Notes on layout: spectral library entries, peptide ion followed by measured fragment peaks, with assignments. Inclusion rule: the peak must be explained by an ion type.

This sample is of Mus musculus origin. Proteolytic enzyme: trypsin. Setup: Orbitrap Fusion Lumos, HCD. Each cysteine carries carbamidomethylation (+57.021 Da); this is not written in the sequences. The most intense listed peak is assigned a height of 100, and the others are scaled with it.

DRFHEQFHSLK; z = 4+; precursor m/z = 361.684
129.10	100	y1-H2O
130.09	76	y1-NH3
147.11	75	y1
255.11	51	b2-NH3
260.20	18	y2
272.14	57	b2
278.64	26	b4²⁺
334.15	9	b5-H2O²⁺
338.18	10	int HSL
343.16	28	b5²⁺
347.23	26	y3
391.21	17	a3
398.68	9	b6-NH3²⁺
407.19	64	b6²⁺
419.20	21	b3
528.26	16	a4
556.26	52	b4
685.31	35	b5
813.36	26	b6
932.44	23	a7
960.43	17	b7
Confidence: 99%